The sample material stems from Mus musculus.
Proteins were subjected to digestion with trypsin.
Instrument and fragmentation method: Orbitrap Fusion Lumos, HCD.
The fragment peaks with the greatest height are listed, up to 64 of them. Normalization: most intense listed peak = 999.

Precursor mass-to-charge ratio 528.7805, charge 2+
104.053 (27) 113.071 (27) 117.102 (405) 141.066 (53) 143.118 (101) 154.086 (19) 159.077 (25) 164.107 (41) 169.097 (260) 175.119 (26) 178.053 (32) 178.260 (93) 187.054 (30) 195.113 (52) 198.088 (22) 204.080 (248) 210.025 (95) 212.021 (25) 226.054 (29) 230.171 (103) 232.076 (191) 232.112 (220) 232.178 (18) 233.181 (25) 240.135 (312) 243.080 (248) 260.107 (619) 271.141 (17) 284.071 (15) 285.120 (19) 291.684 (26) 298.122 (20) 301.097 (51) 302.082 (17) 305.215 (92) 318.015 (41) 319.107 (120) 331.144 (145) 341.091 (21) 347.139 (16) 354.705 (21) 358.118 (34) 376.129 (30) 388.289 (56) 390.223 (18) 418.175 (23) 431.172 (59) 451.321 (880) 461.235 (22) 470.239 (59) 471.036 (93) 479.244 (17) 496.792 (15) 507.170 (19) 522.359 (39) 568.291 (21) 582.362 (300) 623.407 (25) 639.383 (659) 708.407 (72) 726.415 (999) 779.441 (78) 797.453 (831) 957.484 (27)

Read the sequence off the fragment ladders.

The precursor m/z of 528.7805 at charge 2+ translates to a neutral mass of 1055.546 Da.

y series, reading in from the C-terminus, initial value water plus a proton (19.018):
y1 451.321: +432.303 = K(+304.21)
y2 582.362: +131.041 = M
y3 639.383: +57.021 = G
y4 726.415: +87.032 = S
y5 797.453: +71.038 = A
y6 957.484: +160.031 = C(+57.02)
How far from the last y ion to MH+? 99.07 = V

Reading the b ions from the N-terminus, with a proton (1.007) as the start:
b2 260.107: +259.100 = a gap consistent with C(+57.02) + V, or M + Q
b3 331.144: +71.037 = A
b4 418.175: +87.031 = S
(MH+ - H2O) less the final b ion: 620.37 = a stretch that the mass alone does not identify

matched_peptide = VC(cam)ASGMK(tmtpro); calculated_mass = 1055.543 Da.

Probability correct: 99%
Fragment assignments: Imm-M = 104.05; internal AS-H2O = 141.07; internal AS = 159.08; internal C(cam)A-CO = 204.08; internal C(cam)A = 232.08; a2+ = 232.11; b2+ = 260.11; internal C(cam)AS-H2O = 301.10; cleaved tag = 305.22; internal C(cam)AS = 319.11; b3+ = 331.14; internal ASGM = 347.14; y4-H2O++ = 354.71; internal C(cam)ASG = 376.13; y5-H2O++ = 390.22; b4+ = 418.18; y1+ = 451.32; y6-H2O++ = 470.24; y6++ = 479.24; y2+ = 582.36; y3+ = 639.38; y4-H2O+ = 708.41; y4+ = 726.42; y5-H2O+ = 779.44; y5+ = 797.45; y6+ = 957.48